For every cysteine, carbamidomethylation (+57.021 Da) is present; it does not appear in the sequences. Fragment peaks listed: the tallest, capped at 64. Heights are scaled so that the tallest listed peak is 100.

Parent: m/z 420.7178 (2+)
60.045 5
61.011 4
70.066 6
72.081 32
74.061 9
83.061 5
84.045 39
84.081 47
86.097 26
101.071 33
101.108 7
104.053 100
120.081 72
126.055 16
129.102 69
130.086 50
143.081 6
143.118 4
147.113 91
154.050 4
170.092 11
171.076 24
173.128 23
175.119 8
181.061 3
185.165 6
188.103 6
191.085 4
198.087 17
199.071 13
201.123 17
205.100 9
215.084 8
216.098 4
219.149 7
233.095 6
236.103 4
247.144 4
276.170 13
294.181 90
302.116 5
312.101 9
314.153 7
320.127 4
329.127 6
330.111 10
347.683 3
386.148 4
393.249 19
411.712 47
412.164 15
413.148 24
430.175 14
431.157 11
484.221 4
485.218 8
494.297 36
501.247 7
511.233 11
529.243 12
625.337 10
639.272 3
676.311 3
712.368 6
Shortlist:
#1 QSMTVFK, probability 0.99
Modified residues: none | Molecular formula: C37H61N9O11S | Calculated monoisotopic mass: 839.4211 Da | Precursor error: -0.1 ppm | Matched intensity: 81% | Cleavages seen: 6 of 6 | Protein's organism: Coprothermobacter proteolyticus | Order taken from the database: none
Matched peaks:
* 60.045 = imm S
* 72.081 = imm V
* 74.061 = imm T
* 84.045 = imm Q-NH3
* 84.081 = imm K-NH3
* 101.071 = a1
* 101.108 = imm K
* 104.053 = imm M
* 120.081 = imm F
* 129.102 = y1-H2O
* 130.086 = y1-NH3
* 147.113 = y1
* 173.128 = int TV-CO
* 188.103 = a2
* 198.087 = b2-H2O
* 199.071 = b2-NH3
* 201.123 = int TV
* 205.100 = int MT-CO
* 215.084 = int MT-H2O
* 216.098 = b2
* 219.149 = int VF-CO
* 233.095 = int MT
* 247.144 = int VF
* 276.170 = y2-H2O
* 294.181 = y2
* 302.116 = int SMT-H2O
* 320.127 = int SMT
* 329.127 = b3-H2O
* 330.111 = b3-NH3
* 347.683 = y6-H2O²⁺
* 393.249 = y3
* 411.712 = precursor-H2O²⁺
* 430.175 = b4-H2O
* 431.157 = b4-NH3
* 494.297 = y4
* 529.243 = b5-H2O
* 625.337 = y5
* 676.311 = b6-H2O
* 712.368 = y6

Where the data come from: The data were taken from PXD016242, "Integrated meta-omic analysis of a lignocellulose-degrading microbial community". The sample: organism: SEM1b microbial consortium (Ruminiclostridium thermocellum, Coprothermobacter proteolyticus, Methanothermobacter thermautotrophicus and others); material: cells from culture; medium: spruce cellulose medium; time: 13 h. Protein digestion was performed with trypsin. Fragmentation by HCD; spectra measured on Q Exactive.